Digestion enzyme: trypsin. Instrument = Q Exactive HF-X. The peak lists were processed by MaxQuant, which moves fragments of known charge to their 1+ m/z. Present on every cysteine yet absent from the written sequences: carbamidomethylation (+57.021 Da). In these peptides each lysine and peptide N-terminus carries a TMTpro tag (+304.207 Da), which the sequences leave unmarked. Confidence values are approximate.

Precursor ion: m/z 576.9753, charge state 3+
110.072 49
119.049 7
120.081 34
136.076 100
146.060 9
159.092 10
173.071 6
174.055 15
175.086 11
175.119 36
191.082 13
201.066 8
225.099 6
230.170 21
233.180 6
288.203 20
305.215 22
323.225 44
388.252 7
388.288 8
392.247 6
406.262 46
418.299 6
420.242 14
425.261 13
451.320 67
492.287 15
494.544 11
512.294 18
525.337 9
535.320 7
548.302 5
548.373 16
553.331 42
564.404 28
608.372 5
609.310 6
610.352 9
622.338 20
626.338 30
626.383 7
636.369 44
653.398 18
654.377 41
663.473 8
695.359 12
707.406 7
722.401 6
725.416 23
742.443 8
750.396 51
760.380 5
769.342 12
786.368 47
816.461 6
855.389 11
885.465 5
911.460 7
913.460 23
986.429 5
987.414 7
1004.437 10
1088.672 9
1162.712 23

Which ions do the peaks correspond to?
451.320,y1 +K
653.398,y3 +AM
816.461,y4 +Y
392.247,b1 +S
622.338,b3 +TE
750.396,b4 +Q
913.460,b5 +Y
636.369,y3-NH3
722.401,a4
885.465,a5
136.076,imm Y
305.215,intact tag

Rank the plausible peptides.
STEQYYAMK (confidence 0.99)